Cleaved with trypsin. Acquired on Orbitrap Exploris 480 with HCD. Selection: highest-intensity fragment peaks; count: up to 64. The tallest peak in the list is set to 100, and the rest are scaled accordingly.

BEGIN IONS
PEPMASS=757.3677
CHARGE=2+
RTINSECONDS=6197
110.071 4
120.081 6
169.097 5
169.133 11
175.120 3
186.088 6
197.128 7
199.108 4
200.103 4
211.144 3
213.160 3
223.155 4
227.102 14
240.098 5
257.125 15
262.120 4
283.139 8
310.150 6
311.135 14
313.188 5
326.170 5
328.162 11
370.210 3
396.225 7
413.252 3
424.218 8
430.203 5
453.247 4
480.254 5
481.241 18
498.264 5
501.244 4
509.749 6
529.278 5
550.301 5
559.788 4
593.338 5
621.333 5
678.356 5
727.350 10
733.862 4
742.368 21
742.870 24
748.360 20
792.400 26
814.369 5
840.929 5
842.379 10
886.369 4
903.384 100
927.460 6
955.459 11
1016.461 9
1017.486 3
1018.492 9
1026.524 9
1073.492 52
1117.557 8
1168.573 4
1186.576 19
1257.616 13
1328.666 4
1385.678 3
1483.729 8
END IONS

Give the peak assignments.
175.120 y1 | 903.384 y7 | 1016.461 y8 | 1073.492 y9 | 1186.576 y10 | 1257.616 y11 | 1328.666 y12 | 1385.678 y13 | 186.088 b2 | 257.125 b3 | 328.162 b4 | 498.264 b6 | 886.369 y7-NH3 | 1168.573 y10-H2O | 240.098 b3-NH3 | 310.150 b4-H2O | 311.135 b4-NH3 | 424.218 b5-NH3 | 480.254 b6-H2O | 481.241 b6-NH3 | 593.338 b7-H2O | 748.360 precursor-H2O(2+) | 200.103 internal GAA | 211.144 internal IP | 313.188 internal GAAL | 120.081 imm F

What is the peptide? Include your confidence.
QGAALGIPYFTAC[Methylthio]R [confident]

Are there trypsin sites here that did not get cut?
No missed cleavages.

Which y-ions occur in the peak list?
y1, y7, y8, y9, y10, y11, y12 and y13.

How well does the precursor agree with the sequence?
Expected m/z 757.3681; deviation -0.6 ppm.

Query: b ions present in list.
b2, b3, b4 and b6.